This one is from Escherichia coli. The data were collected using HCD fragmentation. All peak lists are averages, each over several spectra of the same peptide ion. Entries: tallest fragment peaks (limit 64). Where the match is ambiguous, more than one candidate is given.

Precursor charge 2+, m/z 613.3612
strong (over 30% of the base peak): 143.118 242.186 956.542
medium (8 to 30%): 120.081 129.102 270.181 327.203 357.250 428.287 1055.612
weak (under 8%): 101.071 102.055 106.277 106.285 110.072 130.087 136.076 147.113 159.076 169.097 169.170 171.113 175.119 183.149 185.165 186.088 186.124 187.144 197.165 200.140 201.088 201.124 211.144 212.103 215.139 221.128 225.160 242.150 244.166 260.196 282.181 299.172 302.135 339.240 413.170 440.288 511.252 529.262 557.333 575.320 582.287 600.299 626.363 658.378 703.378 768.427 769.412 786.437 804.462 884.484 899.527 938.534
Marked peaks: 147.113 -> y1+ +K; 260.196 -> y2+ +L; 357.250 -> y3+ +P; 428.287 -> y4+ +A; 557.333 -> y5+ +E; 658.378 -> y6+ +T; 786.437 -> y7+ +Q; 899.527 -> y8+ +L; 956.542 -> y9+ +G; 1055.612 -> y10+ +V; 171.113 -> b1+ +[Propionamide]-V; 270.181 -> b2+ +V; 327.203 -> b3+ +G; 440.288 -> b4+ +L; 129.102 -> y1-H2O+; 130.087 -> y1-NH3+; 339.240 -> y3-H2O+; 768.427 -> y7-H2O+; 769.412 -> y7-NH3+; 938.534 -> y9-H2O+; 143.118 -> a1+; 242.186 -> a2+; 169.097 -> internal AP; 183.149 -> internal PL-CO; 201.088 -> internal EA; 211.144 -> internal PL; 242.150 -> internal LQ; 282.181 -> internal APL; 299.172 -> internal GLQ; 302.135 -> internal TEA; 101.071 -> imm Q; 102.055 -> imm E
Rank 1: [Propionamide]-VVGLQTEAPLK
Confidence: 0.99
Competing matches: none
Modifications: propionamide on the N-terminus
Order not fixed by the main ion series: none